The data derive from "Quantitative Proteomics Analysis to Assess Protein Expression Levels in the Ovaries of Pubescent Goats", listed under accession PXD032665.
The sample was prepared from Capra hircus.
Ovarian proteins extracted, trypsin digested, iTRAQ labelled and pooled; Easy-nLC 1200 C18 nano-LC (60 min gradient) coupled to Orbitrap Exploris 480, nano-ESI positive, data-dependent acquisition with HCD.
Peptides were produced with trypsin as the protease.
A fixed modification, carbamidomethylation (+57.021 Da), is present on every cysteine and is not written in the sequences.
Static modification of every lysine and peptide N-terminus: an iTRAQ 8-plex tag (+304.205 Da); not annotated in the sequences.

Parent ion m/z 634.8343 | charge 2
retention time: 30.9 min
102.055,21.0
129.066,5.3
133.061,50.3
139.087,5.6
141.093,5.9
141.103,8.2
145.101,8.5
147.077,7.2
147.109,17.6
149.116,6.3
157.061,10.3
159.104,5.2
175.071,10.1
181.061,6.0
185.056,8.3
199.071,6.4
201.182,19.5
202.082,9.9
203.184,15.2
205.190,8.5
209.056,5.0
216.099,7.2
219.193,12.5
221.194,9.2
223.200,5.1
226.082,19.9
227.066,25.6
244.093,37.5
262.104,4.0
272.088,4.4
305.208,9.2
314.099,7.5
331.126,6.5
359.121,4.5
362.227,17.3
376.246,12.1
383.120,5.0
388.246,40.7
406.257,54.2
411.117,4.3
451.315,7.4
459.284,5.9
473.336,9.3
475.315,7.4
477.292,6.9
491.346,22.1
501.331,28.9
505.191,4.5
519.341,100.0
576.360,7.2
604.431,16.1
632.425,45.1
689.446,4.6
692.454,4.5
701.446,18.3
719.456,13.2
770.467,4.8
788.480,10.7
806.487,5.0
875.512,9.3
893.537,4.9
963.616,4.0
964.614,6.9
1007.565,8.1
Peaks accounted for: y_1 = 133.061; y_2 = 262.104; b_1 = 406.257; b_2 = 519.341; b_3 = 632.425; b_4 = 719.456; b_5 = 806.487; b_7 = 1007.565; y_2-H2O = 244.093; y_3-NH3 = 359.121; b_2-H2O = 501.331; b_4-H2O = 701.446; b_5-H2O = 788.480; b_6-H2O = 875.512; a_2 = 491.346; a_3 = 604.431; internal-SS-CO = 147.077; internal-SS-H2O = 157.061; internal-SS = 175.071; internal-SN = 202.082; internal-SNE = 331.126; immonium E = 102.055; tag ion = 305.208
Leading candidate: TLISSSNEN, 99%
Calculated monoisotopic mass: 1267.6563 Da
Mass error: -1.7 ppm
Share of listed intensity explained: 57%
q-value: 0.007
From protein: Lipid-binding serum glycoprotein N-terminal domain-containing protein (LOC102171351, A0A452DYF3)
Protein's organism: Capra hircus
Measured neutral mass: 1267.654 Da
Residues the ladder does not order: S6-N7